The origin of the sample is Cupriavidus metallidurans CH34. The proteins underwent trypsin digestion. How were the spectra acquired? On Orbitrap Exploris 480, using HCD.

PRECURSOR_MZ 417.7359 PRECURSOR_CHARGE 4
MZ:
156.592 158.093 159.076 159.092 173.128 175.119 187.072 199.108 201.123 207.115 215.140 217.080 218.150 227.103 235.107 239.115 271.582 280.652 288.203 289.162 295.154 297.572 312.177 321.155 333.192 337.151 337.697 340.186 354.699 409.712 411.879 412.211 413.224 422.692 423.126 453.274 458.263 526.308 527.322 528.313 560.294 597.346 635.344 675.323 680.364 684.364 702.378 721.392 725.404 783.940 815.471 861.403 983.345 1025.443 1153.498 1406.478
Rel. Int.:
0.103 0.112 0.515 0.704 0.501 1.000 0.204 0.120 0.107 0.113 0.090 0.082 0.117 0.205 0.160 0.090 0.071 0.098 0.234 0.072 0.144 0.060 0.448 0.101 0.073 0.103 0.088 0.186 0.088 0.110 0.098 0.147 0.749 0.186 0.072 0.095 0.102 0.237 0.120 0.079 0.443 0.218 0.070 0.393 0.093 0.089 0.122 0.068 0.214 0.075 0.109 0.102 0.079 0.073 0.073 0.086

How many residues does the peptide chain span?
A total of 14 residues.

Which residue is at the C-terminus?
R (arginine).

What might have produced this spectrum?
FSKPELLQQALTHR
Reliability: 99%

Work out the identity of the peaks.
156.592 = y2(2+) | 158.093 = y1-17 | 175.119 = y1 | 207.115 = y3(2+) | 235.107 = b2 | 295.154 = b5(2+) | 312.177 = y2 | 340.186 = internal PEL | 413.224 = y3 | 526.308 = y4 | 597.346 = y5 | 684.364 = b6-18 | 702.378 = b6 | 725.404 = y6 | 815.471 = b7

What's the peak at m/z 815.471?
Ion b7 is the peak at m/z 815.471: the first 7 residues (FSKPELL), charge 1+.

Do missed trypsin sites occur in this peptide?
None.

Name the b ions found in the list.
b2, b5, b6 and b7.

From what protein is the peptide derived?
Ribonuclease 3 (rnc, Q1LKN1), residues 14 to 27.